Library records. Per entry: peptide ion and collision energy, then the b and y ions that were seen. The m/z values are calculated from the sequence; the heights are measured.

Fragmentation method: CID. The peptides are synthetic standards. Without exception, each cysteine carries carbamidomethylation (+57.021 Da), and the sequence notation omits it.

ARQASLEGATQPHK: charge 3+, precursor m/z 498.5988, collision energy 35
147.11  37 (y1)
191.12  5 (y3^2)
214.12  9 (b4^2)
228.15  53 (b2)
255.15  11 (y4^2)
257.64  53 (b5^2)
284.17  72 (y2)
305.67  216 (y5^2)
314.18  81 (b6^2)
341.19  129 (y6^2)
356.20  88 (b3)
369.70  539 (y7^2)
378.70  154 (b7^2)
381.22  546 (y3)
407.21  151 (b8^2)
427.24  191 (b4)
434.22  275 (y8^2)
442.73  179 (b9^2)
490.76  194 (y9^2)
509.28  59 (y4)
514.27  710 (b5)
534.28  40 (y10^2)
557.29  92 (b11^2)
569.80  37 (y11^2)
605.81  34 (b12^2)
610.33  683 (y5)
627.36  740 (b6)
633.83  36 (y12^2)
674.34  708 (b13^2)
681.37  201 (y6)
738.39  999 (y7)
756.40  481 (b7)
813.42  178 (b8)
867.43  194 (y8)
884.46  121 (b9)
980.52  19 (y9)
985.51  19 (b10)
1067.55  2 (y10)
1113.56  38 (b11)
1138.59  1 (y11)
1210.62  1 (b12)

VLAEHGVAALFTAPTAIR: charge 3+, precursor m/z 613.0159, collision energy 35
175.12  3 (y1)
213.16  5 (b2)
279.17  84 (y5^2)
284.20  3 (b3)
288.20  13 (y2)
304.16  2 (b6^2)
314.69  12 (y6^2)
353.70  2 (b7^2)
359.24  15 (y3)
365.22  16 (y7^2)
389.22  3 (b8^2)
413.24  8 (b4)
424.73  38 (b9^2)
438.75  101 (y8^2)
460.29  21 (y4)
481.28  148 (b10^2)
495.29  17 (y9^2)
530.81  13 (y10^2)
550.30  18 (b5)
554.81  241 (b11^2)
557.34  999 (y5)
566.33  13 (y11^2)
605.33  136 (b12^2)
607.32  243 (b6)
628.38  210 (y6)
640.85  400 (b13^2)
644.37  2 (y13^2)
689.38  10 (b14^2)
706.39  16 (b7)
729.43  211 (y7)
739.90  13 (b15^2)
775.42  17 (b16^2)
777.43  25 (b8)
812.94  14 (y16^2)
831.96  17 (b17^2)
848.46  70 (b9)
869.49  3 (y17^2)
876.49  100 (y8)
961.55  104 (b10)
989.58  6 (y9)
1060.61  2 (y10)
1108.61  19 (b11)
1209.66  6 (b12)
1230.72  1 (y12)
1280.70  16 (b13)

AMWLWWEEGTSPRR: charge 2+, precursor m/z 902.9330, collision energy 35
331.22  7 (y2)
389.16  525 (b3)
401.71  31 (y7^2)
428.27  109 (y3)
466.23  12 (y8^2)
502.25  353 (b4)
515.30  65 (y4)
559.27  140 (y9^2)
616.35  81 (y5)
652.31  361 (y10^2)
673.37  999 (y6)
688.33  442 (b5)
708.85  278 (y11^2)
801.89  278 (y12^2)
802.42  915 (y7)
867.41  190 (y13^2)
874.41  314 (b6)
931.46  156 (y8)
1003.45  244 (b7)
1117.54  269 (y9)
1132.49  169 (b8)
1189.51  36 (b9)
1290.56  30 (b10)
1303.62  164 (y10)
1377.59  13 (b11)
1416.70  42 (y11)
1474.65  2 (b12)
1602.78  58 (y12)
1630.75  311 (b13)